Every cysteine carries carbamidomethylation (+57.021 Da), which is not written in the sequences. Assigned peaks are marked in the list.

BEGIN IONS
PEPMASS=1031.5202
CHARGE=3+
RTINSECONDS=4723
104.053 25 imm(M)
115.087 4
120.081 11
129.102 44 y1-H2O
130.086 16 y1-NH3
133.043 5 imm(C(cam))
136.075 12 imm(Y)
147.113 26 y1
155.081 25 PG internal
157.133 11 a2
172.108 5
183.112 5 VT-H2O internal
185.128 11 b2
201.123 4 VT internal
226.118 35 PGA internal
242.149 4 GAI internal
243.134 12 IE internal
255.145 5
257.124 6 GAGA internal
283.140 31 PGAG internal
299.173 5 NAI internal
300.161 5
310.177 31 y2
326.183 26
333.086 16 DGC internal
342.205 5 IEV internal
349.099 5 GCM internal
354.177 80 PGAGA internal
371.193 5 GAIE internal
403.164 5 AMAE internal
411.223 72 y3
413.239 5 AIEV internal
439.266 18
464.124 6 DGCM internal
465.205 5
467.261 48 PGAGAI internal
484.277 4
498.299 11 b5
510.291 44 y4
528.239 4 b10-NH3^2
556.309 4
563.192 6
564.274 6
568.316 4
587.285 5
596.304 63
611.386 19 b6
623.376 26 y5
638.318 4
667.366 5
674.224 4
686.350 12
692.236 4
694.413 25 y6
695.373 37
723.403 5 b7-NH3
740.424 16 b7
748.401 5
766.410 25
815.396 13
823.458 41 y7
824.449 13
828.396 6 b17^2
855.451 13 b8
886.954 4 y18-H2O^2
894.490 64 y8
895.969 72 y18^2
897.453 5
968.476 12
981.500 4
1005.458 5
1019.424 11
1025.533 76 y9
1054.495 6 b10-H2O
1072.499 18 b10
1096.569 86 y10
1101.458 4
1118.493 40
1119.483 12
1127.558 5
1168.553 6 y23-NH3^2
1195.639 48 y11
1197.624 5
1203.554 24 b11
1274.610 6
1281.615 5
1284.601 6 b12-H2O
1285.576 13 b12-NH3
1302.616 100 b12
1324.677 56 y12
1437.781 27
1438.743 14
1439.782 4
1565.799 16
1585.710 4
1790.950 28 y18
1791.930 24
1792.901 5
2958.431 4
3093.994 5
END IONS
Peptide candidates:
1) AIKNAIEDGCMVPGAGAIEVAMAEALVTYK: secure
Modifications: only the fixed ones | Mass error: -0.1 ppm | Matched intensity: 73% | Backbone bonds with an ion: 21 of 29 | Protein match: T-complex protein 1 subunit zeta-2 (CCT6B, Q92526) | Protein's organism: Homo sapiens | Measured neutral mass: 3091.539 Da | Residues whose order the peaks leave open: A1-I2, K3-A5, G9-C10, P13-A17

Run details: Species: Homo sapiens. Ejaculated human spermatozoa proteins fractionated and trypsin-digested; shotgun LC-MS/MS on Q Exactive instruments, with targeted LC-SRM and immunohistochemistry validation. The protein sample was treated with trypsin for digestion. Fragmentation: HCD.